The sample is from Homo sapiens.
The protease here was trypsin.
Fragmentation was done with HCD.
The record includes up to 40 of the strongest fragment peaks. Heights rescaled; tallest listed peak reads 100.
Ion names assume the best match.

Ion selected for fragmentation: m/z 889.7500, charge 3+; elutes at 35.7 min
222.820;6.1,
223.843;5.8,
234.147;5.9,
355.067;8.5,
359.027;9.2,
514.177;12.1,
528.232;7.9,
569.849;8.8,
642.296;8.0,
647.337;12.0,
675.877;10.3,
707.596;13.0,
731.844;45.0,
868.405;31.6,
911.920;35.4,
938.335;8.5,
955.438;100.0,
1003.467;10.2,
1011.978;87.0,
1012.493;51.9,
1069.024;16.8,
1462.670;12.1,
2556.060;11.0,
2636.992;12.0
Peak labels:
| m/z | ion |
|---|---|
| 234.15 | y2 |
| 514.18 | b5-NH3 |
| 647.34 | y6 |
| 731.84 | y14²⁺ |
| 868.41 | y17²⁺ |
| 911.92 | y18²⁺ |
| 955.44 | y19²⁺ |
| 1003.47 | y20-NH3²⁺ |
| 1011.98 | y20²⁺ |
| 1462.67 | y14 |
Best match: ASEENLLSSSSVPSADRDSSPTTNSK isolated at M+1 (90%)
Mods: none; Molecular formula: C106H176N32O48; Theoretical neutral mass: 2665.2315 Da; Bonds covered: 7 of 25; Protein: Eukaryotic translation initiation factor 4E transporter (EIF4ENIF1, Q9NRA8)